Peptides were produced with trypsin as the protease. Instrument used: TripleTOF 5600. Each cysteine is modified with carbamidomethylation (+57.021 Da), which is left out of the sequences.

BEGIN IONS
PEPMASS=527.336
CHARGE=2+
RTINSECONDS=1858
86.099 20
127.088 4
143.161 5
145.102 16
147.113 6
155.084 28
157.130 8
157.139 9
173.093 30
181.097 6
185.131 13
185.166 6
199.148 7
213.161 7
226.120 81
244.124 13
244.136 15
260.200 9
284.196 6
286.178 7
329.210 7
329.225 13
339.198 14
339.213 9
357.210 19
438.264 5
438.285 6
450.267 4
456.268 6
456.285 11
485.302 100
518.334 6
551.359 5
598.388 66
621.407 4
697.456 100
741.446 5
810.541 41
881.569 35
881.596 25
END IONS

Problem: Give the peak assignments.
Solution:
* 147.113 = y1 +K
* 260.200 = y2 +L
* 485.302 = y4 +PQ
* 598.388 = y5 +L
* 697.456 = y6 +V
* 810.541 = y7 +L
* 881.569 = y8 +A
* 173.093 = b2 +AT
* 244.124 = b3 +A
* 357.210 = b4 +L
* 456.285 = b5 +V
* 155.084 = b2-H2O
* 226.120 = b3-H2O
* 339.198 = b4-H2O
* 438.264 = b5-H2O
* 551.359 = b6-H2O
* 518.334 = precursor-H2O 2+
* 284.196 = int(ALV)
* 86.099 = Imm-L/I

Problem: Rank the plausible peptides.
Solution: {"ATALVLPQLK": "99%"}

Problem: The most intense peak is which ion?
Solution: m/z 697.456 is due to y6, that is, the last 6 residues (VLPQLK), charge 1+.

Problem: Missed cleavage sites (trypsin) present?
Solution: No missed cleavages.